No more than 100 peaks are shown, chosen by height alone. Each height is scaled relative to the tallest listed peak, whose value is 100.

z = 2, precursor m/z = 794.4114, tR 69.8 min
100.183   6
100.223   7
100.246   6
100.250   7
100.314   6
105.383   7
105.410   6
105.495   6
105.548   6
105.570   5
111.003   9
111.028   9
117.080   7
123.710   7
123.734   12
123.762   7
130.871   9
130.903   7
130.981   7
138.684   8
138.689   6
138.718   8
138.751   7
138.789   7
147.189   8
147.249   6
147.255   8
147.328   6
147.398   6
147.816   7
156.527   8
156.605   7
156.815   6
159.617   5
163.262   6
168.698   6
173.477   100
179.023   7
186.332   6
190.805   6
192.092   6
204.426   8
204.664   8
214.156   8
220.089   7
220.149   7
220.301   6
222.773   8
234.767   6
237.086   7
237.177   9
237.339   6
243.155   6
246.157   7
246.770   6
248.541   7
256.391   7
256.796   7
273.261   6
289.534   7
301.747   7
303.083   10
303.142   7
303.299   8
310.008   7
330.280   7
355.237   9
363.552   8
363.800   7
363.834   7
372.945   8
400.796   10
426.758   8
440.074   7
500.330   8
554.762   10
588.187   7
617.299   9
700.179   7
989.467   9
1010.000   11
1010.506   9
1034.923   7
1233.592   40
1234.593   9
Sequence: QLLPFTEQAAQDAR (prob. 60%) or other (prob. 40%)
Neutral mass: 1586.808 Da
Interpreted peaks: 214.16 = a2, 246.16 = y2, 355.24 = b3, 617.30 = y11++, 989.47 = y9, 1233.59 = y11, 1234.59 = y11 M+1

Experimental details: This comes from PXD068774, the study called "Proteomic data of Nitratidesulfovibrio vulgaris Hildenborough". Taxonomy: Nitratidesulfovibrio vulgaris str. Hildenborough. Cell pellets freeze-thaw lysed, deoxycholate, DTT/IAA, in-solution trypsin digestion, BSA spike, C18 ziptip desalting; nanoLC C18 120-min gradient, Orbitrap Fusion positive mode, CID MS2 in ion trap, label-free. Sample conditions: strain: Hildenborough DSM 644; material: whole cell pellet; treatment: no sulfamethoxazole; dose: 0 µM; medium: hydrogen, acetate, sulfate; time: day 31, late stationary phase; extract: tryptic digest of crude extract. The proteins had been digested by trypsin. Note that the data were acquired on Orbitrap Fusion with HCD fragmentation.